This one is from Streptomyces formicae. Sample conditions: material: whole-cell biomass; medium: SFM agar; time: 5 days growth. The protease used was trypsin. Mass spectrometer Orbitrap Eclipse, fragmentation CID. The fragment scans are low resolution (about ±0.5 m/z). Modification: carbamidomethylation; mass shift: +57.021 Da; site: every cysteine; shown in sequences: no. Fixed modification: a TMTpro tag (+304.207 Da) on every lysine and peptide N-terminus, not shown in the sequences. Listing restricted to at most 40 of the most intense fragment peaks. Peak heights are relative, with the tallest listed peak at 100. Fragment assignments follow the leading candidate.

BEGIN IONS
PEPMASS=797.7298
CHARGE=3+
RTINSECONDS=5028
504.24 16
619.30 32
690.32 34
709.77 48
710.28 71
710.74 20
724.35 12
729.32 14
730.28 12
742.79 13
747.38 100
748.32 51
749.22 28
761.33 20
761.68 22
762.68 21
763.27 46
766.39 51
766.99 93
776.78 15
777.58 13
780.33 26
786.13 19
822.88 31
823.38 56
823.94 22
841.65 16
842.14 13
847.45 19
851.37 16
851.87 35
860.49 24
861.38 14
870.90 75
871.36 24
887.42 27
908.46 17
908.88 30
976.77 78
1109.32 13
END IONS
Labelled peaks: 504.24 [y5] | 619.30 [y6] | 690.32 [y7] | 747.38 [y8] | 860.49 [y9] | 710.28 [b11²⁺] | 766.39 [b12²⁺] | 823.38 [b13²⁺] | 851.87 [b14²⁺] | 887.42 [b15²⁺] | 1109.32 [b20²⁺] | 729.32 [y8-H2O] | 748.32 [y8+i] | 861.38 [y9+i]
Ranked matches:
1. FSDGTSGAYDLLIGADGQGSR, 0.90
Mods: only the fixed ones
Molecular formula: C96[13C]7H160N26[15N]2O37
Error: +0.0 ppm
Explained intensity: 42%
Bond coverage: 7 of 20
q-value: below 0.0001
Protein: FAD-binding domain-containing protein (KY5_7557, A0A291QMA7)
Taxon: Streptomyces formicae
Residues whose order the peaks leave open: F1-L11, G17-S20